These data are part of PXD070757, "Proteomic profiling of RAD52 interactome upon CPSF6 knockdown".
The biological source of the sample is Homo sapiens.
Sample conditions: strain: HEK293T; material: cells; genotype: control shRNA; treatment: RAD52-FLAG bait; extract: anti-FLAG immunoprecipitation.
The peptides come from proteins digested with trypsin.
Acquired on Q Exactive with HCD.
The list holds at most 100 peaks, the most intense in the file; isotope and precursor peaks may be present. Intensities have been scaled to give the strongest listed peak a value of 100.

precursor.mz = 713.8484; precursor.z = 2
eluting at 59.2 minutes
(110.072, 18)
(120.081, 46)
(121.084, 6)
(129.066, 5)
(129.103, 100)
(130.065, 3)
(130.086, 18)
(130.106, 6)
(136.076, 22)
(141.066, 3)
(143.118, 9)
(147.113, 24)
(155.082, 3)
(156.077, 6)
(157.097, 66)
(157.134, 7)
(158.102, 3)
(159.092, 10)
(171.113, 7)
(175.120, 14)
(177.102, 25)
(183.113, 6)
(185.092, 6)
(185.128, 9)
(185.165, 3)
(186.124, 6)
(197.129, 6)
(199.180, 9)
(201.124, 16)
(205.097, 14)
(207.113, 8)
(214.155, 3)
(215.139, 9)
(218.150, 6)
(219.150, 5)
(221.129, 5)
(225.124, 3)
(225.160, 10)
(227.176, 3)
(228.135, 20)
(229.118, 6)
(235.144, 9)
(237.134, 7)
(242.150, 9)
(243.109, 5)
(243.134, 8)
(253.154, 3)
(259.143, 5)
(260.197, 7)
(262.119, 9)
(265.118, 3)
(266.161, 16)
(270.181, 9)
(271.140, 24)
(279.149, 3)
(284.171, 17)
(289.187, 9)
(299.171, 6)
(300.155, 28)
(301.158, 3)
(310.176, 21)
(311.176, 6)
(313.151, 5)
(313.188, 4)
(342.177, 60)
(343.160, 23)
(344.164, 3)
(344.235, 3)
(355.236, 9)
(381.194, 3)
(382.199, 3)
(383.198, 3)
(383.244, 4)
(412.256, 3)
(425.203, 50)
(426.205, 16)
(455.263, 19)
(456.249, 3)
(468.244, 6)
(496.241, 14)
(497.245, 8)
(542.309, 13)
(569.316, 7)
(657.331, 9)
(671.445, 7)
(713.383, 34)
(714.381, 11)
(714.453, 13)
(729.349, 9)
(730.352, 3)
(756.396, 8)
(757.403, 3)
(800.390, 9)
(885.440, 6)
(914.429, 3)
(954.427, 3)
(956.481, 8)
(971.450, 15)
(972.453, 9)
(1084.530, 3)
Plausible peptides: {"[+43.0058]-IADLGNAC[+57.0215]WVHK": 0.90}
PTMs: carbamylation on the N-terminus and carbamidomethylation on C8
Formula: C62H95N19O18S
Monoisotopic mass: 1425.6823 Da
Precursor error: -0.1 ppm
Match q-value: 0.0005
Peaks accounted for: 110.072 immonium H; 129.103 a1; 130.086 y1-17; 130.106 a1 M+1; 147.113 y1; 157.097 b1; 158.102 b1 M+1; 159.092 immonium W; 228.135 b2; 243.109 internal GNA; 266.161 y2-18; 284.171 y2; 300.155 internal ADL; 301.158 internal ADL M+1; 343.160 b3; 344.164 b3 M+1; 383.244 y3; 456.249 b4; 569.316 y4; 729.349 y5; 730.352 y5 M+1; 800.390 y6; 914.429 y7; 954.427 y8-17; 971.450 y8; 972.453 y8 M+1; 1084.530 y9